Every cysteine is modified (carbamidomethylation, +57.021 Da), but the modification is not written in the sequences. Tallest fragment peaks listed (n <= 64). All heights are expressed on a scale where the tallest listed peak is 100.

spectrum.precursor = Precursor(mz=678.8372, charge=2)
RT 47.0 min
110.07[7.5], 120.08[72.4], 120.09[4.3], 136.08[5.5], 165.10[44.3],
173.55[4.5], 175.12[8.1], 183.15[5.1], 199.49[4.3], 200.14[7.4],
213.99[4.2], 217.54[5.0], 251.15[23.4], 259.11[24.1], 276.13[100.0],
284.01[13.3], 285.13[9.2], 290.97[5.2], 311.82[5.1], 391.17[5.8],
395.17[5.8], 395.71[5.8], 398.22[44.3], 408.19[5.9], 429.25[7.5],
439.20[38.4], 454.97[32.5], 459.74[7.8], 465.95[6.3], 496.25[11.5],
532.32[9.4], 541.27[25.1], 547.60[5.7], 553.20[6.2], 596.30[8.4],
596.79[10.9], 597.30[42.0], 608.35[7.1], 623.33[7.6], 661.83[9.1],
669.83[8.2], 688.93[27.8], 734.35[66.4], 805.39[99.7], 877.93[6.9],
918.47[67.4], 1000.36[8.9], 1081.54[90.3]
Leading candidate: FQYLAHTYASR
Match probability: 0.99
Close rivals: -
PTMs: none | Precursor error: -1.8 ppm | Cleavages seen: 7 of 10 | From protein: Carboxypeptidase M (CPM, P14384) | Measured neutral mass: 1355.660 Da
Assigned peaks:
110.07 Imm-H
120.08 Imm-F
136.08 Imm-Y
175.12 y1+
259.11 b2-NH3+
276.13 b2+
439.20 b3+
459.74 y8++
496.25 y4+
541.27 y9++
596.30 y10-H2O++
596.79 y10-NH3++
597.30 y5+
669.83 parent-H2O++
734.35 y6+
805.39 y7+
918.47 y8+
1081.54 y9+

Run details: Origin (species): Homo sapiens. The experiment used HCD for fragmentation.